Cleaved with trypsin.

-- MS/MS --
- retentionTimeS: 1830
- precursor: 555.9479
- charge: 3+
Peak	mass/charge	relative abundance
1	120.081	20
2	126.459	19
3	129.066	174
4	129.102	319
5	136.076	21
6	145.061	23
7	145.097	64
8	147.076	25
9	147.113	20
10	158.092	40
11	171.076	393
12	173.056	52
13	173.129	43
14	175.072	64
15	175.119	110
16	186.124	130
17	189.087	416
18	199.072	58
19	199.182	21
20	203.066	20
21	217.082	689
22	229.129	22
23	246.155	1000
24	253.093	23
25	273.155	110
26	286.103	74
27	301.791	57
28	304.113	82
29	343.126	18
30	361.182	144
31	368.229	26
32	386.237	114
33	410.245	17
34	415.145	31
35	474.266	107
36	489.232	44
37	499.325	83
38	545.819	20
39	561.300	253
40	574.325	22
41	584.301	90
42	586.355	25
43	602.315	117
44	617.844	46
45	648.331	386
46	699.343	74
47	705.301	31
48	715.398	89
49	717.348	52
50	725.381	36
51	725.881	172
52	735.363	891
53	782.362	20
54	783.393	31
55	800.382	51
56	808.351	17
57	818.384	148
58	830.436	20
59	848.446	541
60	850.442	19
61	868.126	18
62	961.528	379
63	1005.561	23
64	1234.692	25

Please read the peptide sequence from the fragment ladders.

At charge 3+, a precursor m/z of 555.9479 gives a neutral mass of 1664.822 Da.

y-ion ladder, read starting at the C-terminus, from H2O plus a proton (19.018):
y1 175.119: +156.101 = R
y2 246.155: +71.036 = A
y3 361.182: +115.027 = D
y4 474.266: +113.084 = L/I
y5 561.300: +87.034 = S
y6 648.331: +87.031 = S
y7 735.363: +87.032 = S
y8 848.446: +113.083 = L/I
y9 961.528: +113.082 = L/I
The last y ion falls 704.30 short of MH+, which corresponds to a gap that this step does not resolve

b series read N-terminus first; origin at a proton (1.007):
b2 217.082: +216.075 = a gap that may be D + T, or E + S (this step gives no order)
b3 304.113: +87.031 = S
b? 705.301: +401.188 = a gap that this step does not resolve
b? 818.384: +113.083 = L/I

Putting the steps together: {216.075}S{401.188}LLSSSLDAR. This is not a full sequence. L = Leu or Ile.

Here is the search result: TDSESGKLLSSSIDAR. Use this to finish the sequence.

216.075 = TD (calculated 216.075)
401.188 = ESGK (calculated 401.191)
Its calculated mass is 1664.822 Da, and the precursor gives 1664.822.

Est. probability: 99%
Peak annotations: 145.061 -> internal-SG, 147.076 -> internal-SS-CO, 158.092 -> y_1-NH3, 175.072 -> internal-SS, 175.119 -> y_1, 186.124 -> internal-GK, 189.087 -> a_2, 199.072 -> b_2-H2O, 203.066 -> internal-DS, 217.082 -> b_2, 229.129 -> y_2-NH3, 246.155 -> y_2, 273.155 -> internal-SGK, 286.103 -> b_3-H2O, 304.113 -> b_3, 361.182 -> y_3, 386.237 -> internal-SGKL, 415.145 -> b_4-H2O, 474.266 -> y_4, 561.300 -> y_5, 648.331 -> y_6, 705.301 -> b_7, 717.348 -> y_7-H2O, 725.381 -> y_14++, 735.363 -> y_7, 800.382 -> b_8-H2O, 818.384 -> b_8, 830.436 -> y_8-H2O, 848.446 -> y_8, 961.528 -> y_9